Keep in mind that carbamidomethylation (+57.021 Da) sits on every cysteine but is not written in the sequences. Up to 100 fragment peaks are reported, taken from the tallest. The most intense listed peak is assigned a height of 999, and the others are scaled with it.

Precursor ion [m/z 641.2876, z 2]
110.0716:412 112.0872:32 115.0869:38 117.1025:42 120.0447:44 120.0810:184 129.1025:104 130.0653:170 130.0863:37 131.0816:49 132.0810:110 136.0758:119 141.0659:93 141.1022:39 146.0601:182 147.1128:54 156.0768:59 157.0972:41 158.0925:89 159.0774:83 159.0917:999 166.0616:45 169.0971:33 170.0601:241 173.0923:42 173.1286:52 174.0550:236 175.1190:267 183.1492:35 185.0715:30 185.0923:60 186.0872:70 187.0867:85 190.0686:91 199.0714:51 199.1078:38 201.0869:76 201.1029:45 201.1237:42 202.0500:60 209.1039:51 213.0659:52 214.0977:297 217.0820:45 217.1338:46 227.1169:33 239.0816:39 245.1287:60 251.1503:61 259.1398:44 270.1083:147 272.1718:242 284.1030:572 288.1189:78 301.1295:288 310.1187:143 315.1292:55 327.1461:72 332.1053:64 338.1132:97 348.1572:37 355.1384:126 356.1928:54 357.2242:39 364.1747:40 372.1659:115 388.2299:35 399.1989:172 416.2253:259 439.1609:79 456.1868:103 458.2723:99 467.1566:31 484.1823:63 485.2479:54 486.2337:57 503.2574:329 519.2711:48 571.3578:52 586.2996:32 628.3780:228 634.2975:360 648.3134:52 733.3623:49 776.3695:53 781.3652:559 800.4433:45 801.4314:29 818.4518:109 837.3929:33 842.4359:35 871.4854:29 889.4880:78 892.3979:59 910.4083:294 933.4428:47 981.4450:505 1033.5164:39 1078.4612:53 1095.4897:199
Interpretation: WNAEFMSPSGR (confidence 99%)
Modified residues: none | Molecular formula: C56H80N16O17S | Matched intensity: 51% | Cleavages seen: 8 of 10 | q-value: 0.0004 | Measured neutral mass: 1280.561 Da
Assigned peaks: 175.12 is y1, 416.23 is y4, 503.26 is y5, 634.30 is y6, 781.37 is y7, 910.41 is y8, 981.45 is y9, 1095.49 is y10, 301.13 is b2, 372.17 is b3, 158.09 is y1-NH3, 399.20 is y4-NH3, 485.25 is y5-H2O, 486.23 is y5-NH3, 892.40 is y8-H2O, 1078.46 is y10-NH3, 284.10 is b2-NH3, 355.14 is b3-NH3, 484.18 is b4-NH3, 157.10 is int SP-CO, 173.09 is int AE-CO, 185.09 is int SP, 186.09 is int NA, 201.09 is int AE, 315.13 is int NAE, 348.16 is int AEF, 112.09 is Imm-R-NH3, 120.08 is Imm-F, 159.09 is Imm-W

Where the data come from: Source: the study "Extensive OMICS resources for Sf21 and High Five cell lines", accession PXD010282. Species in the dataset: Spodoptera frugiperda and Trichoplusia ni. Experimental condition: strain: Sf21; material: cells; extract: tryptic peptides, high pH reversed-phase prefractionated; method: MaxQuant Andromeda peak list, HCD FTMS. Proteolysis: trypsin. Charge deconvolution was applied to those fragments whose charge was readable.